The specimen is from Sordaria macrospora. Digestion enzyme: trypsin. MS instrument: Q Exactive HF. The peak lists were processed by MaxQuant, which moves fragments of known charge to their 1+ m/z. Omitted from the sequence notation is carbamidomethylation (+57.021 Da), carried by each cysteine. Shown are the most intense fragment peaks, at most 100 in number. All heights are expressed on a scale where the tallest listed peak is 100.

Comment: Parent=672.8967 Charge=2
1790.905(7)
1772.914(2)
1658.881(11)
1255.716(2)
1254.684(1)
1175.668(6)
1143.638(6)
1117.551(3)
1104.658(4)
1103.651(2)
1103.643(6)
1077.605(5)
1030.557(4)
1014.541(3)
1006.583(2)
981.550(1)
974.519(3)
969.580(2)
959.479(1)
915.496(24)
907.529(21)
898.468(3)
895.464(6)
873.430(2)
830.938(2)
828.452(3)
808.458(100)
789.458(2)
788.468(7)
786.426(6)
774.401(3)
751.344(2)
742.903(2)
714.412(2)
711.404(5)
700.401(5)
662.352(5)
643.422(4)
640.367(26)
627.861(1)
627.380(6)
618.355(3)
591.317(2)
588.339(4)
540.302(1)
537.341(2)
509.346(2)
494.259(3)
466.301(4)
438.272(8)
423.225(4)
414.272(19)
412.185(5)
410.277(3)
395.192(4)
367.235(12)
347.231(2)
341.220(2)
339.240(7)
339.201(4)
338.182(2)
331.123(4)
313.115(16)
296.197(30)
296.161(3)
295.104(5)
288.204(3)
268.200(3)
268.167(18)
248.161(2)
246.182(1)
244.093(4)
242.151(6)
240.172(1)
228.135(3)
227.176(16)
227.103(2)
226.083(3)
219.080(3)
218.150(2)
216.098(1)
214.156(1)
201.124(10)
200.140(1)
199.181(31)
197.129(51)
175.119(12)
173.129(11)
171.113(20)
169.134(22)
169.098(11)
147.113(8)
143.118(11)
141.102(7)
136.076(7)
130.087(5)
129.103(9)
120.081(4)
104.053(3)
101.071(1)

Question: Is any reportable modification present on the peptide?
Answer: No, there is none to report.

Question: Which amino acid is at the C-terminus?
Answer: The residue is lysine (K).

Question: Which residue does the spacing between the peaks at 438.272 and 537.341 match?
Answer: Subtraction gives 99.069, which matches the residue mass of valine (V) (99.068).

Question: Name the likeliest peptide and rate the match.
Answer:
1. AVAPVVPAPEPVAK (confident, 99%)

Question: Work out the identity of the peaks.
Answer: 808.458 (y8), 296.197 (int. PVV), 640.367 (y6), 907.529 (y9), 171.113 (b2), 414.272 (y4), 268.167 (int. VAP), 367.235 (int. VAPV), 143.118 (a2), 201.124 (y2-NH3), 129.103 (y1-H2O), 438.272 (b5), 147.113 (y1), 242.151 (b3), 1103.643 (y11), 711.404 (y7), 130.087 (y1-NH3), 395.192 (int. PAPE), 339.201 (b4), 423.225 (int. PEPV), 494.259 (int. PEPVA), 410.277 (a5), 509.346 (a6), 591.317 (int. PAPEPV), 537.341 (b6), 218.150 (y2), 214.156 (a3), 200.140 (y2-H2O)

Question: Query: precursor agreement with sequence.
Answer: Referenced to the computed m/z of 672.8979, the error is -1.8 ppm.

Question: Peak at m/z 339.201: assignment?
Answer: That peak, m/z 339.201, is b4: the first 4 residues (AVAP), charge 1+.

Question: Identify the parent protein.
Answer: TUG ubiquitin-like domain-containing protein (SMACR_04581, A0A8S9A758), residues 257 to 270.

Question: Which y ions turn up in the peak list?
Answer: y1, y2, y4, y6, y7, y8, y9 and y11.